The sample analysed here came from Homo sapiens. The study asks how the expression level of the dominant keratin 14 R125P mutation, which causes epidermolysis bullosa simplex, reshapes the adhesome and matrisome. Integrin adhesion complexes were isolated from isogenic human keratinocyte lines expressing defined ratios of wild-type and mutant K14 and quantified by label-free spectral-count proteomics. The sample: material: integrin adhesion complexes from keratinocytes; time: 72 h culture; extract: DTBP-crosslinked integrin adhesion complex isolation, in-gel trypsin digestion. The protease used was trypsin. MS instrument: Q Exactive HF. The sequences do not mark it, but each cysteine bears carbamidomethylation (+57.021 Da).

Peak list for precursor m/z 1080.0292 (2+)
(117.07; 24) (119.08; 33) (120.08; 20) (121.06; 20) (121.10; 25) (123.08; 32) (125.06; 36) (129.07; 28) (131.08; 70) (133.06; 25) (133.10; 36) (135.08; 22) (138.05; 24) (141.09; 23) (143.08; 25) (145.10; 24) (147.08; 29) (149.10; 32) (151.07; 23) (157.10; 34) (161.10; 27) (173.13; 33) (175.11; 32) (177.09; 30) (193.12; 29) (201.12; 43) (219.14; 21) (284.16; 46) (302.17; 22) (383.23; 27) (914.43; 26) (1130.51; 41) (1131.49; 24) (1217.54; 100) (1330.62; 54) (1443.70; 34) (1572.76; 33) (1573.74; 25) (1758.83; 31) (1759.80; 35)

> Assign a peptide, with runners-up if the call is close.
TVTVWELISSEYFTAEQR [90%]

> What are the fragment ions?
914.43 [y(7)] | 1130.51 [y(9)] | 1217.54 [y(10)] | 1330.62 [y(11)] | 1443.70 [y(12)] | 1572.76 [y(13)] | 1758.83 [y(14)] | 201.12 [b(2)] | 302.17 [b(3)] | 284.16 [b(3)-H2O] | 383.23 [b(4)-H2O] | 173.13 [a(2)] | 120.08 [imm(F)]

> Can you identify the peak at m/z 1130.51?
The signal at m/z 1130.51 is annotated y(9): the last 9 residues (SEYFTAEQR), charge 1+.

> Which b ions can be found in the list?
b2 and b3.